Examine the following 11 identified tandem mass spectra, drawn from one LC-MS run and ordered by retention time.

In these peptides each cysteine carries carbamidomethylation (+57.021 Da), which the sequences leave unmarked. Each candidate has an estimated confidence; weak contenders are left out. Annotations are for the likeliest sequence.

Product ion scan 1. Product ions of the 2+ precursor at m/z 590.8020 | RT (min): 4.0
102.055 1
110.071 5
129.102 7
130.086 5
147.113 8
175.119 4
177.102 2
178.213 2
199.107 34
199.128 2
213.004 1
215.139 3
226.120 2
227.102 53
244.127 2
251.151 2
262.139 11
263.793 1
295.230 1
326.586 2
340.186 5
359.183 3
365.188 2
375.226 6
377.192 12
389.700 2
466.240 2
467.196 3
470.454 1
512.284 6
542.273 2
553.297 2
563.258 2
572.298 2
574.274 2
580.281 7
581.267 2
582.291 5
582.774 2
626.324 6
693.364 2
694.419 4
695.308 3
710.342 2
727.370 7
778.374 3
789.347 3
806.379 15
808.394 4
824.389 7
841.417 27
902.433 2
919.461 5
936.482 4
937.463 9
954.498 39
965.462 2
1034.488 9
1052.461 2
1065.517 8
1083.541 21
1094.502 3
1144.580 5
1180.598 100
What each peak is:
| m/z | ion |
|---|---|
| 147.113 | y1 +K |
| 262.139 | y2 +D |
| 375.226 | y3 +L |
| 512.284 | y4 +H |
| 626.324 | y5 +N |
| 727.370 | y6 +T |
| 841.417 | y7 +N |
| 954.498 | y8 +I |
| 1083.541 | y9 +E |
| 542.273 | y9^2 |
| 227.102 | b2 +PE |
| 340.186 | b3 +I |
| 806.379 | b7 |
| 919.461 | b8 +L |
| 1034.488 | b9 +D |
| 129.102 | y1-18 |
| 130.086 | y1-17 |
| 244.127 | y2-18 |
| 710.342 | y6-17 |
| 824.389 | y7-17 |
| 936.482 | y8-18 |
| 937.463 | y8-17 |
| 789.347 | b7-17 |
| 902.433 | b8-17 |
| 199.107 | a2 |
| 582.291 | prec-17^2 |
| 1180.598 | prec |
| 251.151 | internal HL |
| 466.240 | internal TNHL |
| 467.196 | internal NTNH |
| 102.055 | imm(E) |
| 110.071 | imm(H) |
Matches:
- PEINTNHLDK | confident
Precursor mass error: +0.9 ppm
Residues whose order the peaks leave open: none

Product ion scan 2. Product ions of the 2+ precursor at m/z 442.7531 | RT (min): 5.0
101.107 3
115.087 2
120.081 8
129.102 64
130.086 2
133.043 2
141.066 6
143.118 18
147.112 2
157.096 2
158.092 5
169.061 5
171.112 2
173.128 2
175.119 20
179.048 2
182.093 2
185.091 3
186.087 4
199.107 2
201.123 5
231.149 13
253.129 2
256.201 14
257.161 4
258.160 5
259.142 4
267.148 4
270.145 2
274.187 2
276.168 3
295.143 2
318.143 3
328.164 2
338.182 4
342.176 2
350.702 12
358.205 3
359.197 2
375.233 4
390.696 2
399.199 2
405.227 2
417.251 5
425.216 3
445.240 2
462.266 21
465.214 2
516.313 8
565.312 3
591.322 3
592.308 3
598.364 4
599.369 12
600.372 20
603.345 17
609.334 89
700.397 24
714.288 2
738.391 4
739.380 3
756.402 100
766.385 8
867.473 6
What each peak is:
| m/z | ion |
|---|---|
| 175.119 | y1 +R |
| 274.187 | y2 +V |
| 375.233 | y3 +T |
| 462.266 | y4 +S |
| 609.334 | y5 +F |
| 756.402 | y6 +F |
| 276.168 | b2 +KF |
| 158.092 | y1-17 |
| 257.161 | y2-17 |
| 358.205 | y3-17 |
| 445.240 | y4-17 |
| 591.322 | y5-18 |
| 592.308 | y5-17 |
| 738.391 | y6-18 |
| 739.380 | y6-17 |
| 258.160 | b2-18 |
| 259.142 | b2-17 |
| 405.227 | b3-18 |
| 101.107 | a1 |
| 173.128 | internal TV-28 |
| 201.123 | internal TV |
| 267.148 | internal FF-28 |
| 295.143 | internal FF |
| 120.081 | imm(F) |
Matches:
- KFFSTVR | confident
Precursor mass error: +0.1 ppm
Residues whose order the peaks leave open: none

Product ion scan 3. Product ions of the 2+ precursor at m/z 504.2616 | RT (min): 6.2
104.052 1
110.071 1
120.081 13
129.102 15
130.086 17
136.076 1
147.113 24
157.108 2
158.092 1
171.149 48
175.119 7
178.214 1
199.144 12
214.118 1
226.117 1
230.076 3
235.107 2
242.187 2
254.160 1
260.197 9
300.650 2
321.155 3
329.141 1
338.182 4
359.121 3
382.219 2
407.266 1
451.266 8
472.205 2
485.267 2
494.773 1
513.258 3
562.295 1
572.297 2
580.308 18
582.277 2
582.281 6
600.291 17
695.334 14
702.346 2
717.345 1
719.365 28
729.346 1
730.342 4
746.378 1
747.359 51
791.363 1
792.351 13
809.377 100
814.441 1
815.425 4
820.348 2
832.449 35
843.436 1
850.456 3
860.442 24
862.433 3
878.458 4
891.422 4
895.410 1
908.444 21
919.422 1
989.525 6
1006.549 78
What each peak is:
| m/z | ion |
|---|---|
| 175.119 | y1 +R |
| 338.182 | y2 +Y |
| 451.266 | y3 +L |
| 580.308 | y4 +E |
| 695.334 | y5 +D |
| 809.377 | y6 +N |
| 908.444 | y7 +V |
| 199.144 | b2 +VV |
| 157.108 | y1-18 |
| 158.092 | y1-17 |
| 321.155 | y2-17 |
| 562.295 | y4-18 |
| 791.363 | y6-18 |
| 792.351 | y6-17 |
| 891.422 | y7-17 |
| 171.149 | a2 |
| 359.121 | internal NDE |
| 472.205 | internal NDEL |
| 136.076 | imm(Y) |
Matches:
- VVNDELYR | confident
Precursor mass error: +0.3 ppm
Residues whose order the peaks leave open: none

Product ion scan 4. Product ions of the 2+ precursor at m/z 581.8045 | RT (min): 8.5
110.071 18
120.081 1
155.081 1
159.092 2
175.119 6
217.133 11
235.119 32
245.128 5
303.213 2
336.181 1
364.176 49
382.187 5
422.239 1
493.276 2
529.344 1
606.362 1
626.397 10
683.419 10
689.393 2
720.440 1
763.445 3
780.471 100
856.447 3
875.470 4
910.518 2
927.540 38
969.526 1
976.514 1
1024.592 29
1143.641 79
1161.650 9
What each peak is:
| m/z | ion |
|---|---|
| 175.119 | y1 +R |
| 303.213 | y2 +K |
| 689.393 | y6 |
| 875.470 | y7 +W |
| 976.514 | y8 +T |
| 159.092 | imm(W) |
Matches:
- WTWSIADKR | fairly confident
Precursor mass error: +1.2 ppm
Residues whose order the peaks leave open: S4-D7

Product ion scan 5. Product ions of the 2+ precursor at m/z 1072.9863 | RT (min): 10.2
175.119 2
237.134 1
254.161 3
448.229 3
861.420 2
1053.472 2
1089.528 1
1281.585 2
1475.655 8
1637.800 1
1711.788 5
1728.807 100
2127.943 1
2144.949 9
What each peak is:
| m/z | ion |
|---|---|
| 175.119 | y1 +R |
| 448.229 | y3 +SW |
| 861.420 | y7 |
| 1089.528 | y9 +VE |
| 1475.655 | y12 +PCE |
| 1728.807 | y14 +PR |
| 1711.788 | y14-17 |
| 2144.949 | prec |
| 254.161 | internal PR |
Matches:
- EATDPRPCEVENAVESWR | fairly confident
Precursor mass error: -0.6 ppm
Residues whose order the peaks leave open: E1-D4, P5-R6, P7-E9, V10-E11, N12-E15, S16-W17

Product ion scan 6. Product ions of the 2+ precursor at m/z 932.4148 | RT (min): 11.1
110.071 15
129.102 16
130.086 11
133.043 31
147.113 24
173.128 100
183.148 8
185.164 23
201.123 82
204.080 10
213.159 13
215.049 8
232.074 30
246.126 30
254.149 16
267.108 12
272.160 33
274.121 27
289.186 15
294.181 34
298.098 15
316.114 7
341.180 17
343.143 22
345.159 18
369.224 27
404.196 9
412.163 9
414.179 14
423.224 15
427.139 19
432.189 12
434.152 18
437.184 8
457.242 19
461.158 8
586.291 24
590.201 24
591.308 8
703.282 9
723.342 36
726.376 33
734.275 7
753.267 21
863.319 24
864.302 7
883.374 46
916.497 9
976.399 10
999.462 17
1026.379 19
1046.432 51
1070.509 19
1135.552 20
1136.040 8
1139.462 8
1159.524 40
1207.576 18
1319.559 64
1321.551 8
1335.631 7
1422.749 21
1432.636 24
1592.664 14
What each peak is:
| m/z | ion |
|---|---|
| 147.113 | y1 +K |
| 294.181 | y2 +F |
| 457.242 | y3 +Y |
| 586.291 | y4 +E |
| 723.342 | y5 +H |
| 883.374 | y6 +C |
| 1046.432 | y7 +Y |
| 1159.524 | y8 +L |
| 1319.559 | y9 +C |
| 1432.636 | y10 +L |
| 1592.664 | y11 +C |
| 201.123 | b2 +SL |
| 272.160 | b3 +A |
| 432.189 | b4 +C |
| 129.102 | y1-18 |
| 130.086 | y1-17 |
| 254.149 | b3-18 |
| 414.179 | b4-18 |
| 173.128 | a2 |
| 404.196 | a4 |
| 204.080 | internal AC-28 |
| 232.074 | internal AC |
| 246.126 | internal CL-28 |
| 267.108 | internal HE |
| 274.121 | internal CL |
| 298.098 | internal CH |
| 345.159 | internal LAC |
| 427.139 | internal CHE |
| 434.152 | internal CLC |
| 437.184 | internal CLY |
| 461.158 | internal YCH |
| 590.201 | internal YCHE |
| 110.071 | imm(H) |
| 133.043 | imm(C(cam)) |
Matches:
- SLACLCLYCHEYFK | confident
Precursor mass error: -0.2 ppm
Residues whose order the peaks leave open: S1-L2

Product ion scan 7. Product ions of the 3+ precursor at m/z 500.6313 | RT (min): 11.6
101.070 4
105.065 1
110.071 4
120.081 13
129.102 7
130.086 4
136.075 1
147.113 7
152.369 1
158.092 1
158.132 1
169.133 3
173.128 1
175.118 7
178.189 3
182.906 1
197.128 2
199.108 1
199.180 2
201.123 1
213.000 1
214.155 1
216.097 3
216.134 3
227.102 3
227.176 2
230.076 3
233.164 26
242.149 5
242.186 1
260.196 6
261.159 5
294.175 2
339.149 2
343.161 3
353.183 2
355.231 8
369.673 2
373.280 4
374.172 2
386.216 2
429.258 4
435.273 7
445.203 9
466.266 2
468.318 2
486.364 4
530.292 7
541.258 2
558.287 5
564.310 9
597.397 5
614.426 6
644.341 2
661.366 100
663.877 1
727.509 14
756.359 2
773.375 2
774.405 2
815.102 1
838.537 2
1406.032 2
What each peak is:
| m/z | ion |
|---|---|
| 147.113 | y1 +K |
| 260.196 | y2 +I |
| 373.280 | y3 +L |
| 486.364 | y4 +L |
| 614.426 | y5 +Q |
| 727.509 | y6 +L |
| 216.134 | b2 +SK |
| 445.203 | b4 +ND |
| 558.287 | b5 +L |
| 773.375 | b7 +SQ |
| 564.310 | b10^2 +LQL |
| 129.102 | y1-18 |
| 130.086 | y1-17 |
| 242.186 | y2-18 |
| 597.397 | y5-17 |
| 838.537 | y7-17 |
| 199.108 | b2-17 |
| 541.258 | b5-17 |
| 756.359 | b7-17 |
| 530.292 | a5 |
| 343.161 | internal NDL |
| 355.231 | internal LQL |
| 468.318 | internal LQLL |
| 101.070 | imm(Q) |
Matches:
- SKNDLSQLQLLIK | confident
Precursor mass error: +0.1 ppm
Residues whose order the peaks leave open: S1-K2, N3-D4, S6-Q7

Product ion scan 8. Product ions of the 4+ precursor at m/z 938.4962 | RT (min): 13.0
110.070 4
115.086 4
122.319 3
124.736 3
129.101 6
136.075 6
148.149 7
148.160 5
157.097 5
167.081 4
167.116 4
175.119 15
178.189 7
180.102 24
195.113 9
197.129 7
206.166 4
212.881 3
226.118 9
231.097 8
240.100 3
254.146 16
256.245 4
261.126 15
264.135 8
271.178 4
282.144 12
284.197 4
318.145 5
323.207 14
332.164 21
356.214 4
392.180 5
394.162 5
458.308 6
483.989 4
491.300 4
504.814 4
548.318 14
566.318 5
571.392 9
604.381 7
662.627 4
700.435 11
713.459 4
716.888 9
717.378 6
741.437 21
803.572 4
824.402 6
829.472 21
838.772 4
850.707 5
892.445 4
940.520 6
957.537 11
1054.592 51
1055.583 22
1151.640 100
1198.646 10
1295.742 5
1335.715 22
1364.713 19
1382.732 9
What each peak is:
| m/z | ion |
|---|---|
| 175.119 | y1 +R |
| 458.308 | y4 +GLI |
| 571.392 | y5 +I |
| 700.435 | y6 +E |
| 829.472 | y7 +E |
| 957.537 | y8 +Q |
| 1054.592 | y9 +P |
| 1151.640 | y10 +P |
| 1335.715 | y12 +PS |
| 716.888 | y13^2 +P |
| 261.126 | b2 +LM(+15.99) |
| 332.164 | b3 +A |
| 271.178 | y2-17 |
| 197.129 | b2-64 |
| 167.116 | internal PP-28 |
| 195.113 | internal PP |
| 226.118 | internal PQ |
| 231.097 | internal TE |
| 264.135 | internal PSP-18 |
| 282.144 | internal PSP |
| 284.197 | internal IGL |
| 318.145 | internal M(+15.99)AV |
| 323.207 | internal PPK |
| 394.162 | internal TEY |
| 491.300 | internal PPKPA |
| 604.381 | internal PPKPAI |
| 110.070 | imm(H) |
| 136.075 | imm(Y) |
Matches:
- LM(+15.99)AVTEYIPPKPAIHPSCLPSPPSPPQEEIGLIR | fairly confident
Precursor mass error: +0.9 ppm
Residues whose order the peaks leave open: L1-M2, V4-S21, P23-S24, G31-I33

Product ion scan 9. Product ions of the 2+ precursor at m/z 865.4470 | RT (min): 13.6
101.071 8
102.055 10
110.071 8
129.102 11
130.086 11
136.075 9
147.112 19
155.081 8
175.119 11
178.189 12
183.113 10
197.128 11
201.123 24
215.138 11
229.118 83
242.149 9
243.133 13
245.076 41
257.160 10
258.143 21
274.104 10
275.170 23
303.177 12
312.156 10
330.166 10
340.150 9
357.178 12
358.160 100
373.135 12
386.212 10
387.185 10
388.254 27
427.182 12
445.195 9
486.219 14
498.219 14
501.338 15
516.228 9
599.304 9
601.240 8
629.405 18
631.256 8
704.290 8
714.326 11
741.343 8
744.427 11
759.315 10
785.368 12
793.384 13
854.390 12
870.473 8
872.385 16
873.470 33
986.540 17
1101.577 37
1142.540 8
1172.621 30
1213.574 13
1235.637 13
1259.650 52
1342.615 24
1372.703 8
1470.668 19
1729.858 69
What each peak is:
| m/z | ion |
|---|---|
| 147.112 | y1 +K |
| 275.170 | y2 +Q |
| 388.254 | y3 +I |
| 501.338 | y4 +L |
| 629.405 | y5 +Q |
| 744.427 | y6 +D |
| 873.470 | y7 +E |
| 986.540 | y8 +I |
| 1101.577 | y9 +D |
| 1172.621 | y10 +A |
| 1259.650 | y11 +S |
| 229.118 | b2 +ID |
| 358.160 | b3 +E |
| 1342.615 | b12 |
| 129.102 | y1-18 |
| 130.086 | y1-17 |
| 257.160 | y2-18 |
| 258.143 | y2-17 |
| 340.150 | b3-18 |
| 201.123 | a2 |
| 330.166 | a3 |
| 215.138 | internal EL-28 |
| 242.149 | internal QL |
| 243.133 | internal EL |
| 245.076 | internal DE |
| 274.104 | internal SAD |
| 357.178 | internal DQL |
| 373.135 | internal EDQ |
| 387.185 | internal LSAD |
| 445.195 | internal DELS |
| 486.219 | internal IEDQ |
| 101.071 | imm(Q) |
| 102.055 | imm(E) |
Matches:
- IDELSADIEDQLIQK | confident
Precursor mass error: +0.7 ppm
Residues whose order the peaks leave open: I1-D2

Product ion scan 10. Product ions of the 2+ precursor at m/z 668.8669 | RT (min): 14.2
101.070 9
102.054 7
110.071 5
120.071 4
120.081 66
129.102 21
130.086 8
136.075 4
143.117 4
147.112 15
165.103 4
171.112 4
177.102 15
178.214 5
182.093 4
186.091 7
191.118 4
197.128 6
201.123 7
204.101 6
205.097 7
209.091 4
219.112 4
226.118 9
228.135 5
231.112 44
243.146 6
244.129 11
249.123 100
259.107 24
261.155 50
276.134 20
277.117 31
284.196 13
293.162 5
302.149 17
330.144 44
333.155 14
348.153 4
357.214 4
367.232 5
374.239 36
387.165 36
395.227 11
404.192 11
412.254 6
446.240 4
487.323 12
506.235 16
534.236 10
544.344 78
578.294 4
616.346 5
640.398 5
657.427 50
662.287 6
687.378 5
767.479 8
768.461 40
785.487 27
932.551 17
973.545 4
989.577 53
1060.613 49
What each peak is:
| m/z | ion |
|---|---|
| 147.112 | y1 +K |
| 261.155 | y2 +N |
| 374.239 | y3 +L |
| 487.323 | y4 +L |
| 544.344 | y5 +G |
| 657.427 | y6 +I |
| 785.487 | y7 +Q |
| 932.551 | y8 +F |
| 989.577 | y9 +G |
| 1060.613 | y10 +A |
| 277.117 | b2 +EF |
| 348.153 | b3 +A |
| 129.102 | y1-18 |
| 130.086 | y1-17 |
| 243.146 | y2-18 |
| 244.129 | y2-17 |
| 357.214 | y3-17 |
| 640.398 | y6-17 |
| 768.461 | y7-17 |
| 259.107 | b2-18 |
| 330.144 | b3-18 |
| 387.165 | b4-18 |
| 534.236 | b5-18 |
| 662.287 | b6-18 |
| 102.054 | a1 |
| 249.123 | a2 |
| 143.117 | internal IG-28 |
| 171.112 | internal IG |
| 177.102 | internal GF-28 |
| 191.118 | internal FA-28 |
| 205.097 | internal GF |
| 219.112 | internal FA |
| 228.135 | internal LN |
| 276.134 | internal FQ |
| 284.196 | internal IGL |
| 333.155 | internal GFQ |
| 404.192 | internal AGFQ |
| 412.254 | internal QIGL |
| 446.240 | internal GFQI |
| 101.070 | imm(Q) |
| 120.081 | imm(F) |
Matches:
- EFAGFQIGLLNK | confident
Precursor mass error: +0.4 ppm
Residues whose order the peaks leave open: E1-F2

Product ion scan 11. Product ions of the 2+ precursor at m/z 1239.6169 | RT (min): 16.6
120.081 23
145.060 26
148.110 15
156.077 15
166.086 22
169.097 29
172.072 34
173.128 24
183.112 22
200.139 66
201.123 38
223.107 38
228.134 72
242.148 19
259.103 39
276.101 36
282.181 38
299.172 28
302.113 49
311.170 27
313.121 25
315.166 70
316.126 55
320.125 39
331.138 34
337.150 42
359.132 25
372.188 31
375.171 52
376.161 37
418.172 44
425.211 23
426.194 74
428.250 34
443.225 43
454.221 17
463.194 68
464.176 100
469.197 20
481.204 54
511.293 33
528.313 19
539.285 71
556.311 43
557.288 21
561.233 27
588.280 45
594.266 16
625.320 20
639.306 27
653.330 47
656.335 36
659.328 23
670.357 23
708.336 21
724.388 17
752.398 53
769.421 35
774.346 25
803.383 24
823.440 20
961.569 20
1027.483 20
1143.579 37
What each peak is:
| m/z | ion |
|---|---|
| 166.086 | y1 +F |
| 223.107 | y2 +G |
| 337.150 | y3 +N |
| 481.204 | y5 +SG |
| 708.336 | y7 +NI |
| 299.172 | b3 +LAN |
| 443.225 | b5 +SG |
| 556.311 | b6 +I |
| 670.357 | b7 +N |
| 769.421 | b8 +V |
| 1143.579 | b11 +M(+15.99)QV |
| 320.125 | y3-17 |
| 376.161 | y4-18 |
| 463.194 | y5-18 |
| 464.176 | y5-17 |
| 425.211 | b5-18 |
| 426.194 | b5-17 |
| 539.285 | b6-17 |
| 653.330 | b7-17 |
| 752.398 | b8-17 |
| 1027.483 | b10-17 |
| 528.313 | a6 |
| 259.103 | internal NSG |
| 315.166 | internal SIN |
| 316.126 | internal SGNG |
| 372.188 | internal NSGI |
| 375.171 | internal VM(+15.99)Q |
| 428.250 | internal SINI |
| 120.081 | imm(F) |
Matches:
- LANSGINVM(+15.99)QVADLQSINISGNGF | fairly confident
Precursor mass error: -1.1 ppm
Residues whose order the peaks leave open: L1-N3, S4-G5, M9-V11, A12-I17, N18-I19, S20-G21

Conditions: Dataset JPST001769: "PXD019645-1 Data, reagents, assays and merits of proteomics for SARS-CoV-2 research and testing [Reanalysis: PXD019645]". Digestion: trypsin. The data come from Orbitrap Fusion Lumos.